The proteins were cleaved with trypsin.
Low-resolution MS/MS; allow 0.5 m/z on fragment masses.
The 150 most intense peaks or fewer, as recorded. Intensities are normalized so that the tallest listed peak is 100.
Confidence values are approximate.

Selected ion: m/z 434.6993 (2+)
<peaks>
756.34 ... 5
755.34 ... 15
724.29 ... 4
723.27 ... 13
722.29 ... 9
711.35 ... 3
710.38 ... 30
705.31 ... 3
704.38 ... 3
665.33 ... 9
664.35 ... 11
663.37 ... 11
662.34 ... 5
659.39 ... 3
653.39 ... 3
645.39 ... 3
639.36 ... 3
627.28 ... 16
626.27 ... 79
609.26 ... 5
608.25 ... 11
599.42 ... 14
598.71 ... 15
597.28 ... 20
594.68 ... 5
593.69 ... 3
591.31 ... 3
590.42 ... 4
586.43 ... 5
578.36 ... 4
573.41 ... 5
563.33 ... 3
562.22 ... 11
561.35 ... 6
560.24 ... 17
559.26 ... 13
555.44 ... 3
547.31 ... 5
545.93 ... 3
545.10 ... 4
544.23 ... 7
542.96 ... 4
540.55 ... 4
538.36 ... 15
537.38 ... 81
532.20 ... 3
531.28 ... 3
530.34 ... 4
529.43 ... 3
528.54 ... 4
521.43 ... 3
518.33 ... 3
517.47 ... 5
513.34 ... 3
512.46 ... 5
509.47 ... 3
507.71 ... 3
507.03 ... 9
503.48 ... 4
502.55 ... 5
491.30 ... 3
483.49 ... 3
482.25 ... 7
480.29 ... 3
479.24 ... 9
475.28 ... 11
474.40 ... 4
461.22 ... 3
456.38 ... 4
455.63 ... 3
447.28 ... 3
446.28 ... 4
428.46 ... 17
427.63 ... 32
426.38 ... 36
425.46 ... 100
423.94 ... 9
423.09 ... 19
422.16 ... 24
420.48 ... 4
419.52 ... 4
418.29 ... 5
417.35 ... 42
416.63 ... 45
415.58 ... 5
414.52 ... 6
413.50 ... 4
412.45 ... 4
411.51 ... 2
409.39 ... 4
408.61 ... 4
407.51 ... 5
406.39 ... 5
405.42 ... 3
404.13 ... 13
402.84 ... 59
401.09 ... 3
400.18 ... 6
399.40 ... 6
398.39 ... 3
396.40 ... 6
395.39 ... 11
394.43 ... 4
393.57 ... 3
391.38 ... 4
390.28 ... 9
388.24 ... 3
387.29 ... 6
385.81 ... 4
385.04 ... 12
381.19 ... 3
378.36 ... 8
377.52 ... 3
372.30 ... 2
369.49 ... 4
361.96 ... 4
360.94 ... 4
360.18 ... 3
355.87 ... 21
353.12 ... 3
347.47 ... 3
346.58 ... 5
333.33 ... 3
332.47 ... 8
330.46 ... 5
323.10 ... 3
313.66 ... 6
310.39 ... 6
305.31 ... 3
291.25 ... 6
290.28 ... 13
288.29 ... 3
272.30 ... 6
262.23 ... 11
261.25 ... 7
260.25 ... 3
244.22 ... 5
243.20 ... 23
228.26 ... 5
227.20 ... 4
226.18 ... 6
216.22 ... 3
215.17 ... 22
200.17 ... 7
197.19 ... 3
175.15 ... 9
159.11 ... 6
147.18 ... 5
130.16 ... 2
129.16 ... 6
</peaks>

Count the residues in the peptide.
7 amino acid residues.

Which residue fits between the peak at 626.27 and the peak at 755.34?
A difference of 129.07 is observed; it matches glutamate (E), residue mass 129.04.

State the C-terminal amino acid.
K = lysine.

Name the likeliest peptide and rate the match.
LEM(+15.99)M(+15.99)ANK (very high, 98%)

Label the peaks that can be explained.
- 147.18: y1
- 261.25: y2
- 479.24: y4
- 626.27: y5
- 755.34: y6
- 243.20: b2
- 390.28: b3
- 537.38: b4
- 608.25: b5
- 722.29: b6
- 215.17: a2
- 425.46: precursor-H2O++
- 480.29: y4 M+1
- 538.36: b4 M+1
- 627.28: y5 M+1
- 756.34: y6 M+1

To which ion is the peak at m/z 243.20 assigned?
The ion b2 accounts for m/z 243.20: the first 2 residues (LE), charge 1+.

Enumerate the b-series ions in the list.
b2, b3, b4, b5 and b6.